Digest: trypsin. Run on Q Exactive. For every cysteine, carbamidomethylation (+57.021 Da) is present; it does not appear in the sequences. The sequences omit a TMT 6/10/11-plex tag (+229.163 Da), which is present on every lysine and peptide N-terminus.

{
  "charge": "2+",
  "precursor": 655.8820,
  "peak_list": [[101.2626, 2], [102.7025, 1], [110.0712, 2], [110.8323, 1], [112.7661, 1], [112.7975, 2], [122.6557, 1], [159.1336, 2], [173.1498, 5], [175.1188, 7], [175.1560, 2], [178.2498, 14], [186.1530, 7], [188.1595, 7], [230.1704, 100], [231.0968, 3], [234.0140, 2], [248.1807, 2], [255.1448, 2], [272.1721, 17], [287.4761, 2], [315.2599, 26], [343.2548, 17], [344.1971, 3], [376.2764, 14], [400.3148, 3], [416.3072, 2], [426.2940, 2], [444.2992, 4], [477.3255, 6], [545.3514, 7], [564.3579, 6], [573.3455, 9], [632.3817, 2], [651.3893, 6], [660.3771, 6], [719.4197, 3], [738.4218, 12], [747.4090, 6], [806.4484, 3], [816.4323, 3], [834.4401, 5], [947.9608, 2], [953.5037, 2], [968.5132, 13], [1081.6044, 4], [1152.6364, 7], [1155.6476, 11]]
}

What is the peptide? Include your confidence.
ITESSSTK, probability 0.99

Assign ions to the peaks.
m/z 376.28: y1 +K
m/z 477.33: y2 +T
m/z 564.36: y3 +S
m/z 651.39: y4 +S
m/z 738.42: y5 +S
m/z 968.51: y7 +TE
m/z 343.25: b1 +I
m/z 444.30: b2 +T
m/z 573.35: b3 +E
m/z 660.38: b4 +S
m/z 747.41: b5 +S
m/z 834.44: b6 +S
m/z 426.29: b2-H2O
m/z 816.43: b6-H2O
m/z 315.26: a1
m/z 416.31: a2
m/z 545.35: a3
m/z 632.38: a4
m/z 719.42: a5
m/z 806.45: a6
m/z 230.17: cleaved tag

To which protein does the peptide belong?
Cohesin subunit SA-2 (STAG2, Q8N3U4), residues 748 to 755.